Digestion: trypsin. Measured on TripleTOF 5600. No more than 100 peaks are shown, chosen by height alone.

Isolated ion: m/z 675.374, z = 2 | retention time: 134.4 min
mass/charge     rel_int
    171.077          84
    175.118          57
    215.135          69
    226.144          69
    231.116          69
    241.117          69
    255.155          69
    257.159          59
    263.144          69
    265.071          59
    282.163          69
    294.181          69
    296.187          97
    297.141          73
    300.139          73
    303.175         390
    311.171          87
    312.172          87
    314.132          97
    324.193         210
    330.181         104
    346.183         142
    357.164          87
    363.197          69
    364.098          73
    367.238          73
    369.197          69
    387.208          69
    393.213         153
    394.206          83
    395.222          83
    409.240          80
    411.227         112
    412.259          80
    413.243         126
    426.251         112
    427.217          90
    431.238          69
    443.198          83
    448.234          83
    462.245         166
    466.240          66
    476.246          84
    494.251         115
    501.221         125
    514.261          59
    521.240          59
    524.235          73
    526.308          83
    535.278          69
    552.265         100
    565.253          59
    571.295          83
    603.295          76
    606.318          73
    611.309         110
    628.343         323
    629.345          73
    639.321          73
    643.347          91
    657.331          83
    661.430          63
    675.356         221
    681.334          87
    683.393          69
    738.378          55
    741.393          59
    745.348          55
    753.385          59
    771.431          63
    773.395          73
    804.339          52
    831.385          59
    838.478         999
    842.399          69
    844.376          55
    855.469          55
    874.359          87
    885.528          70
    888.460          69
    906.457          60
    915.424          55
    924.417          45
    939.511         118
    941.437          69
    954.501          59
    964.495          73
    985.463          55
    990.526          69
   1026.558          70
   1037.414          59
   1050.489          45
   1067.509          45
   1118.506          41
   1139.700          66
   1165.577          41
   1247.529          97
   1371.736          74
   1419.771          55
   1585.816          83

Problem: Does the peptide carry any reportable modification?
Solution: Reportable modification: yes; cyclisation to pyroglutamate on the N-terminus.

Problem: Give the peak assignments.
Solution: 175.118 y_1, 303.175 y_2, 628.343 y_5, 838.478 y_7, 939.511 y_8, 1026.558 y_9, 324.193 b_3, 411.227 b_4, 514.261 y_4-NH3, 611.309 y_5-NH3, 393.213 b_4-H2O, 629.345 y_5 iso1

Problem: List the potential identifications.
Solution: [Gln->pyro-Glu]-QLVSTPLPIDQR (high, 99%)